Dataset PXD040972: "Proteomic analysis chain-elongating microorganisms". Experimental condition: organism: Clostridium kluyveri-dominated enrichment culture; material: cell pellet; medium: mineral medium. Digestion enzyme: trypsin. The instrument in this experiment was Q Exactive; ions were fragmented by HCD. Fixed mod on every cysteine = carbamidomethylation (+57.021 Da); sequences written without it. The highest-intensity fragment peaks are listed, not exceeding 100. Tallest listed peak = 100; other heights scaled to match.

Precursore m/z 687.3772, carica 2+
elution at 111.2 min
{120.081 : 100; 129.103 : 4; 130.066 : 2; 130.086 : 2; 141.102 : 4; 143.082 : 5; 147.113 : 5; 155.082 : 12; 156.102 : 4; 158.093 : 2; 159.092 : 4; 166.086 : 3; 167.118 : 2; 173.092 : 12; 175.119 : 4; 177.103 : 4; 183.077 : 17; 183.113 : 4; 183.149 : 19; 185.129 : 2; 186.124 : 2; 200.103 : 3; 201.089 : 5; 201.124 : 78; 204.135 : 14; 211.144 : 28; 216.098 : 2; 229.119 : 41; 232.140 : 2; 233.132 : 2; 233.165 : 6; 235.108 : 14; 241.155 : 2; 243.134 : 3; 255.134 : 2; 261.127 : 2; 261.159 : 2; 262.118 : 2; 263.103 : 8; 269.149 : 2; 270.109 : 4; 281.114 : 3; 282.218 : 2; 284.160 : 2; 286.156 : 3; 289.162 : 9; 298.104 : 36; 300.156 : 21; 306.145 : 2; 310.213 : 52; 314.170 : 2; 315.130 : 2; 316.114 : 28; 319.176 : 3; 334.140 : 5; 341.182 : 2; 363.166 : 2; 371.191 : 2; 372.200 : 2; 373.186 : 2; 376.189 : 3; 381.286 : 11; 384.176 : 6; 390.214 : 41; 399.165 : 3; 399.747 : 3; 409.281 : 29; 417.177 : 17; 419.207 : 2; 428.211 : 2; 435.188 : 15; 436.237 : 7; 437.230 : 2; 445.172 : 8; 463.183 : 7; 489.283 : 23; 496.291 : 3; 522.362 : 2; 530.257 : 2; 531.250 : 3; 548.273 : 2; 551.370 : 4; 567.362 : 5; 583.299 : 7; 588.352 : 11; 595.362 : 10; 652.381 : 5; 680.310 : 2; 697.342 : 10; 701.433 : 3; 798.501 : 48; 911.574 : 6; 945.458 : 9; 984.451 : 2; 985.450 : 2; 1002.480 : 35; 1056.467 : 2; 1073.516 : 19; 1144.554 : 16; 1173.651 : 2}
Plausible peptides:
1) EADFIPIVVWGK	near certain, 99%
Calculated monoisotopic mass: 1372.7391 Da
Precursor error: +0.6 ppm
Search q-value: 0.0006
Neutral mass: 1372.740 Da
Peak labels: 120.081 is imm F; 129.103 is y(1)-H2O; 130.086 is y(1)-NH3; 147.113 is y(1); 159.092 is imm W; 173.092 is a(2); 183.077 is b(2)-H2O; 186.124 is y(2)-H2O; 201.089 is b(2); 204.135 is y(2); 298.104 is b(3)-H2O; 310.213 is internal PIV; 316.114 is b(3); 334.140 is internal ADF; 373.186 is y(3)-NH3; 376.189 is internal DFI; 390.214 is y(3); 399.747 is y(7) 2+; 409.281 is internal PIVV; 435.188 is a(4); 445.172 is b(4)-H2O; 463.183 is b(4); 489.283 is y(4); 588.352 is y(5); 595.362 is internal PIVVW; 652.381 is internal PIVVWG; 701.433 is y(6); 911.574 is y(8)
Likely also present: DIAAGFTNFFGGR, charge 2, m/z 686.84; its peaks: 175.119 is y(1); 229.119 is b(2); 232.140 is y(2); 289.162 is y(3); 300.156 is b(3); 371.191 is b(4); 428.211 is b(5); 583.299 is y(5); 697.342 is y(6); 945.458 is y(8); 1002.480 is y(9); 1073.516 is y(10); 1144.554 is y(11)